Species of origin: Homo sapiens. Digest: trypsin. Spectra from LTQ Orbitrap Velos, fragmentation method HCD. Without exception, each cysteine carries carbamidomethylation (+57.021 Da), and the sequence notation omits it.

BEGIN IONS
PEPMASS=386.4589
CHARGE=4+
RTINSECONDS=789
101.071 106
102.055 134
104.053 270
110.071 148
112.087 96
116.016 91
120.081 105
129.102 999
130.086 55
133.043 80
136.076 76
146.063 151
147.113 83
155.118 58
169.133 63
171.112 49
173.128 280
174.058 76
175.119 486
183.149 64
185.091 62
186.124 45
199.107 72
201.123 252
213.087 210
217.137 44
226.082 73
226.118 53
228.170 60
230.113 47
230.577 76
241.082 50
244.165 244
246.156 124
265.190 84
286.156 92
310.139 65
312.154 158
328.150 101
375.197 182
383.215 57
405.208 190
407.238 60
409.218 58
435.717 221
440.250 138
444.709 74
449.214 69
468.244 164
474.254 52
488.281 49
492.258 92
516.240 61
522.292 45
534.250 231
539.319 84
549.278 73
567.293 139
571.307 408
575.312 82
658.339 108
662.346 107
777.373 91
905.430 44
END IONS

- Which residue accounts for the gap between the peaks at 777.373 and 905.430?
  Spacing 128.057 -> glutamine (Q), residue mass 128.059.

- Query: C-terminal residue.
  The residue is arginine (R).

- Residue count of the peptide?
  The peptide has 13 residues.

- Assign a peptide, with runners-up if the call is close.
  VKPDVVQDKETER
Confidence in the match: near certain
Not ruled out: none close

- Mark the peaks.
  imm(Q)	101.07
imm(E)	102.06
imm(R-NH3)	112.09
y1	175.12
b2	228.17
int. PDV	312.15
y3	405.21
b4	440.25
y7-NH3^2	444.71
y4-H2O	516.24
b5-NH3	522.29
y4	534.25
b5	539.32
y5	662.35
y6	777.37
y7	905.43

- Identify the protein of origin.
  RRP15-like protein (RRP15, Q9Y3B9), residues 148 to 160.

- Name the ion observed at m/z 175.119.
  m/z 175.119 is y1: the last residue (R), charge 1+.

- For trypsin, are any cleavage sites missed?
  Cleavage did not occur after K9; the total is 1.

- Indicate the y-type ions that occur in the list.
  y1, y3, y4, y5, y6 and y7.